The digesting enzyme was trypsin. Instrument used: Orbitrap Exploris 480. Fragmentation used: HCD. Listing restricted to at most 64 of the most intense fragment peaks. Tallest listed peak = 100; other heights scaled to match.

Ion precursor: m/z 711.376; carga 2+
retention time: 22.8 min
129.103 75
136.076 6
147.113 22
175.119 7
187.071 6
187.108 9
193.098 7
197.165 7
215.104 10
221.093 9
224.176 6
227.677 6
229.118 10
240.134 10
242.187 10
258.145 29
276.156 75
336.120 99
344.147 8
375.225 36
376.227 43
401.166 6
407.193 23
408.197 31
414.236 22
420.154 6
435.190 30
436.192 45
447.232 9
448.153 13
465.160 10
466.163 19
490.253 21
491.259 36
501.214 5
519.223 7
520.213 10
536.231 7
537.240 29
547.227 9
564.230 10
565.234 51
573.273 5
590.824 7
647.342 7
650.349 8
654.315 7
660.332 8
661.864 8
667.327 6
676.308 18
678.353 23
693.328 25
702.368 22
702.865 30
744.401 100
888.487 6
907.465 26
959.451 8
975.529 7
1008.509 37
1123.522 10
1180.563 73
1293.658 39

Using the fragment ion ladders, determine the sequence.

Precursor record: m/z 711.376 | charge 2+ | neutral mass 1420.737 Da.

y series | from C-terminus | start H2O + H+ (19.018):
y1 175.119: +156.101 = R
y? 447.232: +272.113 = a gap, not read here
y? 647.342: +200.110 = possibly L/I + S, or T + V (order not shown)
y? 744.401: +97.059 = P
y? 907.465: +163.064 = Y
y? 1008.509: +101.044 = T
y? 1123.522: +115.013 = D
y? 1180.563: +57.041 = G
y? 1293.658: +113.095 = L/I
Mass difference, last y ion to MH+: 128.09 = K

b series, reading in from the N-terminus, initial value a proton (1.007):
b2 242.187: +241.180 = possibly K + L/I (order not shown)
b4 414.236: +172.049 = possibly D + G (order not shown)
b6 678.353: +264.117 = possibly T + Y (order not shown)
b? 975.529: +297.176 = a gap, not read here

Combined: KLGDTYP{200.110}{272.113}R. These steps give only the mass of each gap. Mass does not tell L from I, so L stands for either.

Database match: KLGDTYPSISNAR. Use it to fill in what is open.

200.110 = SI (calculated 200.116)
272.113 = SNA (calculated 272.112)
Total: 1420.731 Da calculated, 1420.737 Da from the precursor.

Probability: 0.99
Labelled peaks:
ion	m/z
imm. Y	136.076
y1	175.119
b2-H2O	224.176
b2	242.187
b4	414.236
y4	447.232
y6	647.342
a6	650.349
b6-H2O	660.332
b6	678.353
precursor-H2O(2+)	702.368
precursor-NH3(2+)	702.865
y7	744.401
y8	907.465
b9	975.529
y9	1008.509
y10	1123.522
y11	1180.563
y12	1293.658